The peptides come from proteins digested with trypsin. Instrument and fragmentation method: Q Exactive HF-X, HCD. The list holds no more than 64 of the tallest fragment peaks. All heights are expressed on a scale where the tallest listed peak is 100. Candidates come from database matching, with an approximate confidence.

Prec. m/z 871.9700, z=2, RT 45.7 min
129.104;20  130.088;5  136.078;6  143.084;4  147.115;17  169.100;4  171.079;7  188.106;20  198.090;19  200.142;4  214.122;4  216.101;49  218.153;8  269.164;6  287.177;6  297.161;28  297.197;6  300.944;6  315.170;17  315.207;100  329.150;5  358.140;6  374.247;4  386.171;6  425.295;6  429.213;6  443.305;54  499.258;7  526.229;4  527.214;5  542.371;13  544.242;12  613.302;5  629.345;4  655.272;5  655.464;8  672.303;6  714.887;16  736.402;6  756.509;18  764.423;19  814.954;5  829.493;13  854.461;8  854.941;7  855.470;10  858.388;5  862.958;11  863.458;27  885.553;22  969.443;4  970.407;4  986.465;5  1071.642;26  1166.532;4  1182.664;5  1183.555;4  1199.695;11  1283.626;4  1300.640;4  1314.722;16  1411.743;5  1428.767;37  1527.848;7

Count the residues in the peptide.
Peptide length = 15 residues.

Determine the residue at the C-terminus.
K, that is, lysine.

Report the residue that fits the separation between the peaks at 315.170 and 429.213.
Gap: 114.043 | Match: asparagine (N) | Residue mass: 114.043

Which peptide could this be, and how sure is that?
{"NTVNDQWETLVKPAK": 0.99}

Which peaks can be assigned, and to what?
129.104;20 [y1-H2O]  130.088;5 [y1-NH3]  136.078;6 [unknown]  143.084;4 [unknown]  147.115;17 [y1]  169.100;4 [internal PA]  171.079;7 [unknown]  188.106;20 [a2]  198.090;19 [b2-H2O]  200.142;4 [y2-H2O]  214.122;4 [internal VN]  216.101;49 [b2]  218.153;8 [y2]  269.164;6 [unknown]  287.177;6 [a3]  297.161;28 [b3-H2O]  297.197;6 [y3-H2O]  300.944;6 [unknown]  315.170;17 [b3]  315.207;100 [y3]  329.150;5 [internal VND]  358.140;6 [internal NDQ]  374.247;4 [unknown]  386.171;6 [unknown]  425.295;6 [y4-H2O]  429.213;6 [b4]  443.305;54 [y4]  499.258;7 [unknown]  526.229;4 [b5-H2O]  527.214;5 [b5-NH3]  542.371;13 [y5]  544.242;12 [b5]  613.302;5 [unknown]  629.345;4 [unknown]  655.272;5 [b6-NH3]  655.464;8 [y6]  672.303;6 [b6]  714.887;16 [y12²⁺]  736.402;6 [unknown]  756.509;18 [y7]  764.423;19 [y13²⁺]  814.954;5 [y14²⁺]  829.493;13 [unknown]  854.461;8 [unknown]  854.941;7 [unknown]  855.470;10 [unknown]  858.388;5 [b7]  862.958;11 [prec-H2O²⁺]  863.458;27 [prec-NH3²⁺]  885.553;22 [y8]  969.443;4 [unknown]  970.407;4 [b8-NH3]  986.465;5 [unknown]  1071.642;26 [y9]  1166.532;4 [unknown]  1182.664;5 [y10-NH3]  1183.555;4 [b10-H2O]  1199.695;11 [y10]  1283.626;4 [unknown]  1300.640;4 [b11]  1314.722;16 [y11]  1411.743;5 [y12-NH3]  1428.767;37 [y12]  1527.848;7 [y13]

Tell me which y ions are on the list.
y1, y2, y3, y4, y5, y6, y7, y8, y9, y10, y11, y12, y13 and y14.

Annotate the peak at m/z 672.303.
m/z 672.303 is due to b6, that is, the first 6 residues (NTVNDQ), charge 1+.

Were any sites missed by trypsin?
None.

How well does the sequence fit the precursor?
The calculated m/z is 871.9572, so the error is +14.7 ppm.